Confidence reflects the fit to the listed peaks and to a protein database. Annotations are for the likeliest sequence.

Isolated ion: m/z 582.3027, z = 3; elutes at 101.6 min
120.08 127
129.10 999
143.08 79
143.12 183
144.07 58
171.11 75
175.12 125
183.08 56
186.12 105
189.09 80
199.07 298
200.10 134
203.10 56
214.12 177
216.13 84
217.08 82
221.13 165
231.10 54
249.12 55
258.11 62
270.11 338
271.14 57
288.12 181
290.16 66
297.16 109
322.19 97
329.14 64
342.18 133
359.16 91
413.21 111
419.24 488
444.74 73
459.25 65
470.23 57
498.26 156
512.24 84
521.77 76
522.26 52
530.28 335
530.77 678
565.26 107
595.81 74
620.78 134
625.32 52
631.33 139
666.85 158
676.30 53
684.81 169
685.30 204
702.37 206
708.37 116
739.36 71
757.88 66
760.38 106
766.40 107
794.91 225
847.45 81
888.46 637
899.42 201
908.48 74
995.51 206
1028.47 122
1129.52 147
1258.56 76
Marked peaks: y(1) (175.12), y(2) (322.19), y(3) (419.24), y(8) (888.46), y(11)++ (595.81), y(12)++ (631.33), y(13)++ (666.85), y(14)++ (702.37), y(15)++ (766.40), y(16)++ (794.91), b(2) (214.12), b(3) (342.18), b(4) (413.21), y(15)-NH3++ (757.88), a(1) (129.10), a(2) (186.12), int. AA (143.08), int. QA (200.10), int. SK (216.13), int. QAA (271.14), immonium F (120.08)
First choice: (cam)-VGQAAASSKPGSIDPFR
Assignment confidence: probable, 85%
Alternative assignments: none in contention
Precursor mass error: -2.4 ppm | Share of listed intensity explained: 44% | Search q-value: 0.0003

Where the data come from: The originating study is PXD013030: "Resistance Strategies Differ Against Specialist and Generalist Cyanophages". Proteins were proteolysed with trypsin. Run on Q Exactive, fragmented with HCD.